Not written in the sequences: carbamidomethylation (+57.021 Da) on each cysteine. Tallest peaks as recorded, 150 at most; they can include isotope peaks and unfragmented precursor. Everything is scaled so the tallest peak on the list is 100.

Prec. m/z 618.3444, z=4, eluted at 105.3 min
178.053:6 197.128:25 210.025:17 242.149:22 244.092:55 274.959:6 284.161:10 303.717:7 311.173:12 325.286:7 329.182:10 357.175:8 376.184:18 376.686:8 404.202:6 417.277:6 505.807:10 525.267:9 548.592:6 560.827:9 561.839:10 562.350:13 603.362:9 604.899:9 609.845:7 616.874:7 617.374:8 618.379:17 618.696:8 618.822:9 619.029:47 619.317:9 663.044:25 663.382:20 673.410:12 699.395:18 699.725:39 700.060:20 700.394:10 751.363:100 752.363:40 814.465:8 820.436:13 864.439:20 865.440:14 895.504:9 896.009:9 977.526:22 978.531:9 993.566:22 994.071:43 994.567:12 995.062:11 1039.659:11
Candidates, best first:
- GGEIQPVSVKVGDKVLLPEYGGTK [strong, 90%]
Formula: C111H184N28O35; Calculated mass: 2469.3479 Da; Precursor error: +0.2 ppm; Bonds covered: 8 of 23; Organism: Homo sapiens
Fragment matches: y_7 at 751.36, b_3 at 244.09, y_19²⁺ isotope at 994.07, y_7 isotope at 752.36, internal-PV at 197.13, y_19²⁺ at 993.57, internal-IQ at 242.15, y_9 at 977.53, y_8 at 864.44, y_7²⁺ at 376.18, y_8 isotope at 865.44, y_19²⁺ 2nd isotope at 994.57, y_19²⁺ 3rd isotope at 995.06, internal-PVS at 284.16, a_4 at 329.18, y_5 at 525.27, y_9 isotope at 978.53, y_17²⁺ at 895.50, y_17²⁺ isotope at 896.01, y_7²⁺ isotope at 376.69, b_4 at 357.18

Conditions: Species listed for the study: Homo sapiens and Mus musculus. For digestion, trypsin was used. Analysis was carried out on Q Exactive.